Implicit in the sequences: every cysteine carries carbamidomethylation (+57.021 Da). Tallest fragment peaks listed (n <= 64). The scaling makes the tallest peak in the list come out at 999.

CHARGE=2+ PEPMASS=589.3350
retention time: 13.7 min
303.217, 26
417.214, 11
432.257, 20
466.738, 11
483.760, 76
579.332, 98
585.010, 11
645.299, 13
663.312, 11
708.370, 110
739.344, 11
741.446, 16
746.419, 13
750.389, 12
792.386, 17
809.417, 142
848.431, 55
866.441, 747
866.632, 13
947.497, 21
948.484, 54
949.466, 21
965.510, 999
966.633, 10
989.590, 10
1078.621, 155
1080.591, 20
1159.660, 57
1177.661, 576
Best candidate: VIVGTEFEKR, probability 99%
Modifications: none | Calculated monoisotopic mass: 1176.6503 Da | Mass error: +4.4 ppm | Bond coverage: 7 of 9 | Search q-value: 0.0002 | Observed mass: 1176.655 Da | Residues the ladder does not order: V1-I2, K9-R10
Labelled peaks:
| m/z | ion |
|---|---|
| 303.217 | y2 |
| 432.257 | y3 |
| 579.332 | y4 |
| 708.370 | y5 |
| 746.419 | b7 |
| 792.386 | y6-NH3 |
| 809.417 | y6 |
| 848.431 | y7-H2O |
| 866.441 | y7 |
| 947.497 | y8-H2O |
| 948.484 | y8-NH3 |
| 965.510 | y8 |
| 1177.661 | p |

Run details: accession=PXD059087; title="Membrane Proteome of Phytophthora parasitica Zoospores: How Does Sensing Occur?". In terms of species, the sample is from Phytophthora nicotianae. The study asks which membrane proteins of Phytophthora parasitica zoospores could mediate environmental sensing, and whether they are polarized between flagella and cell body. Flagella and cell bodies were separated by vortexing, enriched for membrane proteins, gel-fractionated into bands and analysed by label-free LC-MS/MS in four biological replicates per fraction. Recorded for this sample: material: zoospore flagella membrane fraction; time: zoospore stage; medium: V8 liquid medium, then 2% water agar for 7 days, zoospores released in water; extract: membrane-enriched (Mem-PER), SDS-PAGE gel band in-gel tryptic digest. Proteins were cut into peptides with trypsin. For these measurements the instrument was timsTOF Pro.